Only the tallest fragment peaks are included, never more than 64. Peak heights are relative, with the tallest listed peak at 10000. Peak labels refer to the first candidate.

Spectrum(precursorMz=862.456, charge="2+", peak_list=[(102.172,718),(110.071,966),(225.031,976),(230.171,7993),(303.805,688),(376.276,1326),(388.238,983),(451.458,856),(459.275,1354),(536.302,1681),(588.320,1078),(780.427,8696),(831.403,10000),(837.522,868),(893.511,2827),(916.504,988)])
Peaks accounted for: 376.276: y1 | 536.302: y2 | 780.427: y4 | 893.511: y5 | 388.238: b2 | 459.275: b3 | 588.320: b4 | 831.403: b6 | 230.171: cleaved tag
Assignment: (+229.16)-GTAEQDLPFC(+57.02)K(+229.16)
Match confidence: near certain, 99%
Modifications: a TMT 6/10/11-plex tag on the N-terminus, carbamidomethylation on C10 and a TMT 6/10/11-plex tag on K11
Molecular formula: C70[13C]8H124N16[15N]2O23S
Theoretical neutral mass: 1722.9017 Da
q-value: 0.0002
Protein match: Tyrosine-protein kinase CSK (CSK, P41240)
Protein positions: 22-32
Species: Homo sapiens
Precursor neutral mass: 1722.897 Da
Specificity: one end was not made by the enzyme

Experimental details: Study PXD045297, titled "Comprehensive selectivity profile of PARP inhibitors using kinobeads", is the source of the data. Sample source (organism): Homo sapiens. Recorded for this sample: material: lysate mix of HEK293, K-562, HepG2 cells and placenta; method: kinobeads pull-down, TMT labelled. Proteolysis: trypsin.